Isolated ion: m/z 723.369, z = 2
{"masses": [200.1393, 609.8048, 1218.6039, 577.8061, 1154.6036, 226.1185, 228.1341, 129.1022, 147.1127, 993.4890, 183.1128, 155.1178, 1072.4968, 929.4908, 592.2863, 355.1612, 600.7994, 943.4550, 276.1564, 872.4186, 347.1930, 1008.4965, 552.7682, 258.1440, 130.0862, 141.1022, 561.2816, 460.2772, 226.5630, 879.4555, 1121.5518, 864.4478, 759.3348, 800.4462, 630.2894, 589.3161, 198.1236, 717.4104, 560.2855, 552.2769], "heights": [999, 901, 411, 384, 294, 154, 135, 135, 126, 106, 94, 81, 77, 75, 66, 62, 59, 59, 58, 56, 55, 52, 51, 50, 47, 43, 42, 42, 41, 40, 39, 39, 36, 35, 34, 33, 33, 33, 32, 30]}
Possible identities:
  NIPQEM(ox)KELAEK [0.99]
Mods: oxidation on M6
Chemical formula: C61H104N16O22S
Matched intensity: 88%
Bond coverage: 10 of 11
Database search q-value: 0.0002
Protein: Uncharacterized protein (Ferpe_0829, H9UBQ2)
Location: 58-69
Neutral mass: 1444.723 Da
Fragment ions: {"200.1393": "a(2)", "609.8048": "y(10)^2+", "1218.6039": "y(10)", "577.8061": "y(10)-CH4SO^2+", "1154.6036": "y(10)-CH4SO", "226.1185": "PQ internal", "228.1341": "b(2)", "129.1022": "y(1)-H2O", "147.1127": "y(1)", "993.4890": "y(8)", "929.4908": "y(8)-CH4SO", "355.1612": "PQE internal", "600.7994": "y(10)-H2O^2+", "276.1564": "y(2)", "347.1930": "y(3)", "552.7682": "y(9)-NH3^2+", "258.1440": "y(2)-H2O", "130.0862": "y(1)-NH3", "561.2816": "y(9)^2+", "460.2772": "y(4)", "1121.5518": "y(9)", "864.4478": "y(7)", "759.3348": "PQEM(ox)KE internal", "800.4462": "y(7)-CH4SO", "630.2894": "PQEM(ox)K internal", "589.3161": "y(5)", "198.1236": "PQ-CO internal", "717.4104": "y(6)", "552.2769": "y(9)-H2O^2+"}

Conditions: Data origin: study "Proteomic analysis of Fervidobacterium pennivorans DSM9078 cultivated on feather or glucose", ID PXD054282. The biological material was derived from Fervidobacterium pennivorans DSM 9078. Proteins were extracted by bead-beating, briefly run into SDS-PAGE as a single band, alkylated and digested with trypsin. Peptides were analysed on an Orbitrap Exploris 480 in data-dependent mode and quantified by spectral counting. Sample details: strain: DSM 9078; genome: CP003260. The digest was prepared with trypsin. Spectra from Orbitrap Exploris 480.